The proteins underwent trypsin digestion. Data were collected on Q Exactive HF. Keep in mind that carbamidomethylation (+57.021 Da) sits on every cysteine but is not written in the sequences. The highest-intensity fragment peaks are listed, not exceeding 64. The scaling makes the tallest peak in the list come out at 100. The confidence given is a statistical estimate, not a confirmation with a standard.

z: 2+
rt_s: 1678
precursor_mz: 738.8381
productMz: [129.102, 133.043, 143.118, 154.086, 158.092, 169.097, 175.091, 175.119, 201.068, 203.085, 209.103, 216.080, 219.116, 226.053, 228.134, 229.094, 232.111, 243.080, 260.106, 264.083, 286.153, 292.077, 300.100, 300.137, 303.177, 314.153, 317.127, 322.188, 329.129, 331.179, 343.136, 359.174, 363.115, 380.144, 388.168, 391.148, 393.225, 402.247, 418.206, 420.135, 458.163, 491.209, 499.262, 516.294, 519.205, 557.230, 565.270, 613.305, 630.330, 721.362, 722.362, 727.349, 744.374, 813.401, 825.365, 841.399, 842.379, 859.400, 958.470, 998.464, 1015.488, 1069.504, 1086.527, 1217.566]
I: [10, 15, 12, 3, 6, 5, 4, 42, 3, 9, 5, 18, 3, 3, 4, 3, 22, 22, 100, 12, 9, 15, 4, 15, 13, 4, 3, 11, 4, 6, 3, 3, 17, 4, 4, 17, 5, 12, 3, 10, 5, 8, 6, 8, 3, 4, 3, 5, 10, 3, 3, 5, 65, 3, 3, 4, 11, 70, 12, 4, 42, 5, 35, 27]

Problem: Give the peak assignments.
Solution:
133.043 imm(C(cam))
158.092 y1-NH3
175.091 internal-MA-CO
175.119 y1
203.085 internal-MA
228.134 internal-VQ
229.094 internal-NN
232.111 a2
260.106 b2
264.083 internal-CM-CO
286.153 y2-NH3
292.077 internal-CM
303.177 y2
343.136 internal-NNN
359.174 internal-MAGV
363.115 internal-CMA
391.148 b3
402.247 y3
420.135 internal-CMAG
458.163 internal-N(+0.98)NNN
491.209 a5
499.262 y4-NH3
519.205 b5
613.305 y5-NH3
630.330 y5
727.349 y6-NH3
744.374 y6
842.379 y7-NH3
859.400 y7
958.470 y8
998.464 y9-NH3
1015.488 y9
1069.504 y10-NH3
1086.527 y10
1217.566 y11

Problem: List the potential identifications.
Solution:
1) VCMAGVN(+0.98)NNNVQR, 99%